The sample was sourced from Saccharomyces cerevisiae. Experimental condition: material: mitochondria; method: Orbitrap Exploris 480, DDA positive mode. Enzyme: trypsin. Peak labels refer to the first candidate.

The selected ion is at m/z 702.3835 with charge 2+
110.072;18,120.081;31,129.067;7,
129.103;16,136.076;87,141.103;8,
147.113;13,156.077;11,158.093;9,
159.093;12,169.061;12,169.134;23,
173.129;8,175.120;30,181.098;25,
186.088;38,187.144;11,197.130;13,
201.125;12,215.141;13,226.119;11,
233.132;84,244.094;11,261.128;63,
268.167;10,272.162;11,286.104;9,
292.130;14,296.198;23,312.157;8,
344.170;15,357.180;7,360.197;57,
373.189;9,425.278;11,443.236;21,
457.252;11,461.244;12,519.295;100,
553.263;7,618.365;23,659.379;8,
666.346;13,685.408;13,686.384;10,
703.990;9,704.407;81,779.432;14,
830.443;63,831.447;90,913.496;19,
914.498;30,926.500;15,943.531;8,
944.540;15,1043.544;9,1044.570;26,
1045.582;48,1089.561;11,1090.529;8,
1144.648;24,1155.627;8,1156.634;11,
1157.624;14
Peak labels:
* 120.081 = imm. F
* 129.103 = y1-H2O
* 147.113 = y1
* 197.130 = b2-CH4SO
* 226.119 = internal PGA
* 233.132 = a2
* 261.128 = b2
* 296.198 = b3-CH4SO
* 312.157 = internal PDV
* 360.197 = b3
* 373.189 = internal PGAF
* 443.236 = b4-H2O
* 461.244 = b4
* 519.295 = y5
* 618.365 = y6
* 830.443 = y8
* 926.500 = y9-NH3
* 943.531 = y9
* 1044.570 = y10
Proposed peptide: M[Oxidation]LVTLPDVPGAFK
Conf.: 99%
Other possibilities: none close
PTMs: oxidation on M1
Elemental formula: C65H106N14O18S
Error: -0.4 ppm
Intensity explained: 41%
Bonds covered: 7 of 12
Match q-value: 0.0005
Source protein: Threonine dehydratase, mitochondrial (ILV1, P00927)
Protein positions: 395-407
Protein's organism: Saccharomyces cerevisiae
Cleavage: one end was not made by the enzyme
Order not shown by the fragments: M1-L2, P6-D7, P9-F12